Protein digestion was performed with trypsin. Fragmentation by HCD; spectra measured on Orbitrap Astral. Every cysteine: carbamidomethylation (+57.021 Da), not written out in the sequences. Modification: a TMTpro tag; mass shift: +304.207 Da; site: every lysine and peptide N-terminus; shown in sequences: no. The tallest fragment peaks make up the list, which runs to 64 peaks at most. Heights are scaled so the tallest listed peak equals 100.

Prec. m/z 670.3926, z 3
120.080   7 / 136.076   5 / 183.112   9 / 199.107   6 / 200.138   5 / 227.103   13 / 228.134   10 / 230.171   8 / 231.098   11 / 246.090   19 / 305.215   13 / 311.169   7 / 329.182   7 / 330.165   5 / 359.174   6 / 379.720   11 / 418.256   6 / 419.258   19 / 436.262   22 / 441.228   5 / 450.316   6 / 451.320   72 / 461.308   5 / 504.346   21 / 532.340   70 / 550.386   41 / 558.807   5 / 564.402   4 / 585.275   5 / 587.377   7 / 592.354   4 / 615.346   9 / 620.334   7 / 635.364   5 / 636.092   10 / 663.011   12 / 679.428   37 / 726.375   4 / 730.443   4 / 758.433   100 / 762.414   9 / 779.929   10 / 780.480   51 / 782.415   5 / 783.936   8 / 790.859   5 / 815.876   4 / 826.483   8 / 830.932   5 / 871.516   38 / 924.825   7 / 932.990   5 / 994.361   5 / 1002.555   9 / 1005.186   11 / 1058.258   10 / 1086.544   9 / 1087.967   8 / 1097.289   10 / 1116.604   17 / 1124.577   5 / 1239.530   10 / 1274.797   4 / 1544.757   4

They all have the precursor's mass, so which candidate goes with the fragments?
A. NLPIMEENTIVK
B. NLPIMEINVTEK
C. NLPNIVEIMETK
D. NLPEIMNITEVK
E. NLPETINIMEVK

(D)
Matches (b and y ions) = 5 for A, 5 for B, 3 for C, 10 for D and 6 for E.

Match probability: 99%
Ions assigned: {"b4": 758.433, "y1": 451.320, "b2": 532.340, "y4": 780.480, "y2": 550.386, "b5": 871.516, "y3": 679.428, "a2": 504.346, "internal MN": 246.090, "b1": 419.258, "b7": 1116.604, "whole tag": 305.215, "internal PE": 227.103, "internal TE": 231.098, "internal NI": 228.134, "b6": 1002.555, "internal NIT-H2O": 311.169, "internal NIT": 329.182, "internal PE-CO": 199.107, "internal IMN": 359.174, "internal NI-CO": 200.138, "internal TEV": 330.165, "a4": 730.443}